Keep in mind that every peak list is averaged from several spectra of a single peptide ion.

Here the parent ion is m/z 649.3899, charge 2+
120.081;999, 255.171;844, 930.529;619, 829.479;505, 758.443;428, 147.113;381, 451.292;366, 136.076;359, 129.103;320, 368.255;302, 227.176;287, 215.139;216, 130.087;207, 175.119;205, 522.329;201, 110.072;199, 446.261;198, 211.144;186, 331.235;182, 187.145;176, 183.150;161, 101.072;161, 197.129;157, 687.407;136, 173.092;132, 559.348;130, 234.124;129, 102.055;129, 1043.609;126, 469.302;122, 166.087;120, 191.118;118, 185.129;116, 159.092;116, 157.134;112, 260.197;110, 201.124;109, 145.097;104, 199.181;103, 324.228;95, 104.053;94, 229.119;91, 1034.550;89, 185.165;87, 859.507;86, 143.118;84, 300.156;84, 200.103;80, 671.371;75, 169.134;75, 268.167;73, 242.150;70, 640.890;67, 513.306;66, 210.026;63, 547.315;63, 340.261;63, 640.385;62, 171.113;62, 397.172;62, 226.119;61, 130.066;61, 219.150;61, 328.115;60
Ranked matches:
- (fo)-LILTAAQLDALK, 0.99
Molecular formula: C59H104N14O18
Theoretical neutral mass: 1296.7653 Da
Backbone bonds with an ion: 10 of 11
Protein: Arginine N-succinyltransferase (astA, P0AE37)
Residues whose order the peaks leave open: L1-I2
Peak labels:
ion	m/z
imm Q	101.072
y1-H2O	129.103
y1-NH3	130.087
internal TA-CO	145.097
y1	147.113
internal AL-CO	157.134
internal TA	173.092
internal AL	185.129
internal LT-CO	187.145
internal LT-H2O	197.129
internal AQ	200.103
internal LD-CO	201.124
internal LT	215.139
a2	227.176
internal LD	229.119
internal QL	242.150
b2	255.171
y2	260.197
internal LDA	300.156
y3	331.235
a3	340.261
b3	368.255
y4	446.261
b4-H2O	451.292
b4	469.302
y10-H2O^2	513.306
y5	559.348
p-H2O^2	640.385
p-H2O^2 13C	640.890
y6	687.407
y7	758.443
y8	829.479
y9	930.529
y10	1043.609

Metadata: Source organism: Escherichia coli. Fragmentation by HCD.